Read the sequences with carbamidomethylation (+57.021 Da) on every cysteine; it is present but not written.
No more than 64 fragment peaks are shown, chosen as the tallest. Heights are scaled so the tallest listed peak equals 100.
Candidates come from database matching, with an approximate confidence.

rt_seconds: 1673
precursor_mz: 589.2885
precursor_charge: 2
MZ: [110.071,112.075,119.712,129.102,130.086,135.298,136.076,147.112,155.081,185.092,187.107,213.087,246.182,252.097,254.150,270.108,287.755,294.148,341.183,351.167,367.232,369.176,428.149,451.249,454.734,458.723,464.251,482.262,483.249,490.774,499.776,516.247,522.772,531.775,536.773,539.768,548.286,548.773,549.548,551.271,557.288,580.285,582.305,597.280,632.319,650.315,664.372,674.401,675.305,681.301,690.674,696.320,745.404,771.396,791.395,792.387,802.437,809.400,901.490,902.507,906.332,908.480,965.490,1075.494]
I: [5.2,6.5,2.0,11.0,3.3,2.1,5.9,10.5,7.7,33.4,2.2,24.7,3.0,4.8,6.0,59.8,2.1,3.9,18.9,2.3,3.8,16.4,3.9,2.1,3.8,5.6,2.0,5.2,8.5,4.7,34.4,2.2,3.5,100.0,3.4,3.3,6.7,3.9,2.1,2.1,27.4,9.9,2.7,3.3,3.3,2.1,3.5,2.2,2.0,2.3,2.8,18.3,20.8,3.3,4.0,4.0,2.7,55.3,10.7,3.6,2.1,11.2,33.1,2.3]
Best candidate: DPGVLDRMM[+15.9949]K, probable; alternatively DPGVLDRM[+15.9949]MK, unlikely
Localization is not certain.
PTMs: oxidation on M9; Elemental formula: C48H84N14O16S2; Calculated mass: 1176.5631 Da; From protein: Protein S100-A11 (S100A11, P31949); Residues: 56-65; Order taken from the database: D6-M8
Peak identities, taking the likeliest candidate:
y1-H2O 129.102
y1-NH3 130.086
y1 147.112
PG internal 155.081
a2 185.092
b2 213.087
b3-H2O 252.097
PGV internal 254.150
b3 270.108
y2 294.148
a4 341.183
b4-H2O 351.167
PGVL internal 367.232
b4 369.176
y8-CH4SO^2 451.249
y7^2 454.734
b5-H2O 464.251
b5 482.262
y8^2 483.249
y9-CH4SO^2 499.776
y9-H2O^2 522.772
y9^2 531.775
prec-CH4SO^2 557.288
prec-H2O^2 580.285
y5-CH4SO 632.319
y5 696.320
y6-CH4SO 745.404
y6-H2O 791.395
y6 809.400
y8-CH4SO 901.490
y8 965.490

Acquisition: Organism: Homo sapiens. The proteins were cleaved with trypsin. Peptides were fragmented with HCD.